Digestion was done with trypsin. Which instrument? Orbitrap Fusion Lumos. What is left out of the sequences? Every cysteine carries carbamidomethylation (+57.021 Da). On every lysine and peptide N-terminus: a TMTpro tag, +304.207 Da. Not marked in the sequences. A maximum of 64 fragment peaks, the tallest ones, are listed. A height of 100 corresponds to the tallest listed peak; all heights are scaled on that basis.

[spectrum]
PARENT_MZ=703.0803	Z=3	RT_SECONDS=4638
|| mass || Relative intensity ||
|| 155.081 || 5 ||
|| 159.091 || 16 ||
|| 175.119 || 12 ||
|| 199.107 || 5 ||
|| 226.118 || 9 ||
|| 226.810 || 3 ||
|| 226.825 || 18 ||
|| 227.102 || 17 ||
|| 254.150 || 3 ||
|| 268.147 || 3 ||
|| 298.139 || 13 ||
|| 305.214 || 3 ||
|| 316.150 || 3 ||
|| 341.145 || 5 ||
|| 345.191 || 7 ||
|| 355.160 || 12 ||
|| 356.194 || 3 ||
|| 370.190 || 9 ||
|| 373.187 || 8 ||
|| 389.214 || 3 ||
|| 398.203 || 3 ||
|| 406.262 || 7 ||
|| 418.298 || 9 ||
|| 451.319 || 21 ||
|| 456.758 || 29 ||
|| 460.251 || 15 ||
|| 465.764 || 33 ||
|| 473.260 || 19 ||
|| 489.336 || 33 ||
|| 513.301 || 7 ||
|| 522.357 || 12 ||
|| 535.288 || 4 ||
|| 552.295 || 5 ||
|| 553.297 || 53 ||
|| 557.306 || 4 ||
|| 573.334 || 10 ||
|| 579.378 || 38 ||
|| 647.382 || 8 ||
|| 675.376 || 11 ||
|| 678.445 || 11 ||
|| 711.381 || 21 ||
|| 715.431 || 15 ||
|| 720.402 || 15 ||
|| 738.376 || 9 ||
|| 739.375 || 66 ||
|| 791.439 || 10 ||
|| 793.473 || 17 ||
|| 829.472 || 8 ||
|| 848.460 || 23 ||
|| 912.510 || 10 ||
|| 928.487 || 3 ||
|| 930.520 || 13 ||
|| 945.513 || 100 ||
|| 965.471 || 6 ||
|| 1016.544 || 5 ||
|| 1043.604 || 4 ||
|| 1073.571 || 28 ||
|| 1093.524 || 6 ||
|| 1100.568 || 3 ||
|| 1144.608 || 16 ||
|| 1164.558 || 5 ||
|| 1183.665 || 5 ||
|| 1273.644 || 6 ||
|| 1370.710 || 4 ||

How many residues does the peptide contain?
It has 15 residues.

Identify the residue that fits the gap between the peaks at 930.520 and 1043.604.
A gap of 113.084 fits leucine or isoleucine (L/I), residue mass 113.084.

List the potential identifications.
LAPENTLASIDVGAK
Confidence: very strong, 99%

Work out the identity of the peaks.
298.139 (APE internal) | 305.214 (whole tag) | 316.150 (SID internal) | 341.145 (PEN internal) | 418.298 (b1) | 451.319 (y1) | 489.336 (b2) | 522.357 (y2) | 579.378 (y3) | 678.445 (y4) | 715.431 (b4) | 793.473 (y5) | 829.472 (b5) | 912.510 (b6-H2O) | 930.520 (b6) | 1043.604 (b7) | 1183.665 (b9-H2O)
Probable second peptide in the scan: TM(+15.99)WPEAGAPGAFIAVDR (3+), giving 175.119 (y1) | 389.214 (y3) | 460.251 (y4) | 553.297 (b2) | 573.334 (y5) | 720.402 (y6) | 739.375 (b3) | 791.439 (y7) | 848.460 (y8) | 945.513 (y9) | 965.471 (b5) | 1016.544 (y10) | 1073.571 (y11) | 1093.524 (b7) | 1144.608 (y12) | 1273.644 (y13) | 1370.710 (y14)